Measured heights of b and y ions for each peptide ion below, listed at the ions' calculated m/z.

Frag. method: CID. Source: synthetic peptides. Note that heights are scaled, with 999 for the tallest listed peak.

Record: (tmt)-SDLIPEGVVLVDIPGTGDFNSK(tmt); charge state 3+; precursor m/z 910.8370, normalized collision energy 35
376.276 160 y1
432.229 10 b2
463.308 40 y2
499.261 10 y7^2
527.772 20 y8^2
545.313 40 b3
576.298 629 y9^2
577.351 110 y3
632.840 70 y10^2
658.397 350 b4
690.354 60 y11^2
724.419 70 y4
739.888 50 y12^2
755.450 40 b5
796.430 110 y13^2
839.446 130 y5
845.964 100 y14^2
884.493 100 b6
895.498 140 y15^2
896.468 190 y6
924.009 30 y16^2
941.514 60 b7
988.531 40 y17^2
997.515 70 y7
1037.057 40 y18^2
1040.583 170 b8
1054.537 60 y8
1093.599 10 y19^2
1139.651 130 b9
1150.141 50 y20^2
1151.589 999 y9
1207.654 20 y21^2
1252.735 50 b10
1264.673 60 y10
1351.803 50 b11
1379.700 70 y11
1466.830 60 b12
1478.769 30 y12
1579.914 160 b13
1591.853 20 y13

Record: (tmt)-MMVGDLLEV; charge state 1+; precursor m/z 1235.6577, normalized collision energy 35
361.211 30 b1
492.251 120 b2
591.320 170 b3
648.341 70 b4
763.368 999 b5
875.454 30 y8
876.452 519 b6
989.536 699 b7
1118.579 959 b8

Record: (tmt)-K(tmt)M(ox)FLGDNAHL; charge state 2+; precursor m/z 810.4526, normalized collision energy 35
269.161 80 y2
340.198 10 y3
454.241 150 y4
569.268 20 y5
583.836 210 b6^2
587.428 50 b1
626.289 70 y6
640.857 90 b7^2
676.376 290 b8^2
734.464 20 b2
739.373 50 y7
744.905 999 b9^2
881.532 30 b3
886.442 20 y8
994.616 50 b4
1033.477 20 y9
1051.637 20 b5
1166.664 230 b6
1280.707 20 b7
1351.744 130 b8

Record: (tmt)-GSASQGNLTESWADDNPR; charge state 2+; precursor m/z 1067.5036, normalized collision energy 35
374.224 20 b2
386.215 280 y3
445.261 20 b3
501.242 200 y4
532.293 20 b4
545.233 20 y9^2
616.269 40 y5
660.351 80 b5
687.306 70 y6
717.373 40 b6
831.416 110 b7
873.385 50 y7
880.895 30 y16^2
944.500 140 b8
960.417 999 y8
1045.548 240 b9
1089.460 60 y9
1174.590 210 b10
1190.507 130 y10
1261.622 70 b11
1303.591 70 y11
1417.634 60 y12
1447.702 80 b12
1474.656 120 y13
1518.739 20 b13
1602.714 10 y14
1633.766 430 b14
1689.746 100 y15
1748.792 380 b15
1760.783 20 y16
1847.815 20 y17
1862.835 70 b16
1959.888 30 b17

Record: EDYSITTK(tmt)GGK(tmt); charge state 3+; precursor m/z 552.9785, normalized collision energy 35
245.077 10 b2
376.276 60 y1
408.140 20 b3
424.292 120 y4^2
433.297 110 y2
474.816 160 y5^2
490.319 999 y3
495.172 20 b4
525.340 460 y6^2
581.882 100 y7^2
584.308 410 b8^2
608.256 60 b5
612.819 30 b9^2
625.398 60 y8^2
641.330 40 b10^2
706.929 30 y9^2
709.304 30 b6
810.352 10 b7

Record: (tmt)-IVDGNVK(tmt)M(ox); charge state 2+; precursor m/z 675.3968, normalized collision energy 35
343.254 180 b1
442.323 130 b2
523.311 50 y2
557.350 999 b3
592.874 599 b7^2
614.371 20 b4
622.380 30 y3
728.414 50 b5
793.444 589 y5
827.482 80 b6
908.471 130 y6
1007.539 180 y7

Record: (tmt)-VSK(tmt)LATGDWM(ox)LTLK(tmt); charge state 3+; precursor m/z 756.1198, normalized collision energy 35
376.276 150 y1
479.328 100 b5^2
489.360 150 y2
529.852 100 b6^2
590.407 250 y3
615.877 999 b8^2
703.492 250 y4
708.916 200 b9^2
782.434 250 b10^2
838.976 150 b11^2
889.500 100 b12^2
969.560 100 y13^2
1036.606 200 y6

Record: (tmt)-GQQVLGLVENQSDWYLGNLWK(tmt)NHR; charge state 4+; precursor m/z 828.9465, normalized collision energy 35
392.243 30 y4^2
399.567 20 y7^3
415.250 30 b2
426.221 40 y3
485.283 70 y5^2
541.825 10 y6^2
543.309 190 b3
572.649 130 y11^3
598.846 20 y7^2
610.992 10 y12^3
627.357 240 y8^2
640.002 40 y13^3
642.377 280 b4
682.688 70 y14^3
683.899 190 y9^2
720.703 180 y15^3
755.461 679 b5
763.717 200 y16^3
765.431 110 y10^2
783.479 80 y4
796.740 400 y17^3
812.483 699 b6
853.442 160 y19^3
858.470 130 y11^2
891.136 60 y20^3
915.984 300 y12^2
924.159 40 y21^3
925.567 430 b7
959.500 649 y13^2
966.845 40 y22^3
969.558 20 y5
1009.531 30 y23^3
1023.529 290 y14^2
1024.635 260 b8
1046.889 100 b23^3
1080.550 270 y15^2
1082.642 110 y6
1145.072 999 y16^2
1153.678 90 b9
1194.606 430 y17^2
1196.685 20 y7
1251.148 10 y18^2
1253.706 20 y8
1267.721 20 b10
1279.659 300 y19^2
1336.201 80 y20^2
1395.779 10 b11
1482.811 10 b12
1501.300 20 b22^2
1597.838 40 b13

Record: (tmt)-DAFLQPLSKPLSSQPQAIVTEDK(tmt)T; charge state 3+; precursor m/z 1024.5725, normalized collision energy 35
345.197 433 b1
416.234 233 b2
461.258 33 y6^2
477.323 200 y2
517.800 33 y7^2
563.303 300 b3
592.350 133 y3
615.358 100 b9^2
663.885 67 b10^2
665.874 500 y10^2
676.387 500 b4
720.427 133 b11^2
721.393 266 y4
729.904 266 y11^2
773.420 167 y12^2
804.445 266 b5
807.459 266 b13^2
816.936 533 y13^2
822.441 300 y5
871.488 200 b14^2
873.478 167 y14^2
901.498 400 b6
920.014 500 b15^2
921.509 933 y6
984.044 433 b16^2
986.052 999 y16^2
1014.582 67 b7
1029.568 33 y17^2
1034.593 133 y7
1076.104 167 b18^2
1101.614 233 b8
1105.630 67 y8
1125.638 233 b19^2
1134.636 566 y19^2
1176.162 233 b20^2
1198.665 966 y20^2
1229.709 800 b9
1233.689 233 y9
1240.684 133 b21^2
1255.207 167 y21^2
1298.197 400 b22^2
1326.762 33 b10
1328.742 266 y22^2
1330.742 600 y10
1364.260 500 y23^2
1439.846 67 b11
1458.800 600 y11
1476.826 33 b23^2
1545.832 33 y12
1613.910 100 b13
1632.864 33 y13
1741.969 233 b14
1839.021 33 b15
1843.001 100 y15

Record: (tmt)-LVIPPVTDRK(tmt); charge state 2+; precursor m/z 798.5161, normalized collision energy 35
343.254 240 b1
376.276 90 y1
442.323 480 b2
472.790 20 y6^2
521.316 80 y7^2
532.377 190 y2
555.407 490 b3
577.858 10 y8^2
610.882 20 b9^2
627.393 90 y9^2
652.460 10 b4
748.451 40 y4
749.512 30 b5
848.581 10 b6
944.573 60 y6
1041.625 999 y7
1064.655 100 b8
1154.709 190 y8
1220.756 40 b9
1253.778 140 y9

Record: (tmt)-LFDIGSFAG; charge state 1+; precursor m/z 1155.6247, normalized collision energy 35
343.254 40 b1
490.323 100 b2
605.350 999 b3
718.434 310 b4
775.455 240 b5
862.487 370 b6
1009.556 450 b7
1080.593 599 b8

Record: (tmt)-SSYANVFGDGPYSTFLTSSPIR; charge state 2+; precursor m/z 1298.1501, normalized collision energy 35
385.256 10 y3
404.234 10 b2
472.288 30 y4
559.320 20 y5
567.298 70 b3
638.335 90 b4
660.367 50 y6
752.378 250 b5
773.452 30 y7
851.446 260 b6
920.520 30 y8
998.514 150 b7
1021.568 50 y9
1055.536 50 b8
1108.600 100 y10
1140.053 10 y21^2
1170.563 919 b9
1227.584 70 b10
1271.663 20 y11
1368.716 50 y12
1425.737 999 y13
1487.700 20 b12
1540.764 40 y14
1597.786 140 y15
1675.780 10 b14
1744.854 130 y16
1843.922 30 y17
1935.933 20 b16
1957.965 30 y18

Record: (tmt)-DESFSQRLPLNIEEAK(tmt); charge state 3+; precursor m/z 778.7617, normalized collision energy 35
345.197 368 b1
376.276 289 y1
447.313 579 y2
474.240 289 b2
523.308 26 y7^2
540.270 342 b7^2
561.272 184 b3
571.835 105 y8^2
576.355 552 y3
596.812 184 b8^2
628.377 53 y9^2
645.338 105 b9^2
701.880 263 b10^2
705.398 605 y4
706.427 394 y10^2
708.340 289 b4
758.901 657 b11^2
770.456 26 y11^2
795.372 131 b5
813.972 210 y12^2
815.444 210 b12^2
818.482 289 y5
879.965 841 b13^2
887.507 237 y13^2
923.431 184 b6
931.023 421 y14^2
932.525 421 y6
944.486 894 b14^2
980.005 315 b15^2
995.544 999 y15^2
1045.609 158 y7
1079.532 158 b7
1142.662 500 y8
1192.616 79 b8
1255.746 158 y9
1402.753 53 b10

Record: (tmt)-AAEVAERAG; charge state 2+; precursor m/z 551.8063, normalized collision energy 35
252.132 20 y5^2
301.207 240 b1
303.178 360 y3
366.188 20 y7^2
372.244 170 b2
401.706 30 y8^2
432.220 300 y4
478.772 999 b7^2
501.287 749 b3
503.257 290 y5
514.290 679 b8^2
600.355 549 b4
602.326 529 y6
671.393 619 b5
731.368 170 y7
800.435 689 b6
802.405 470 y8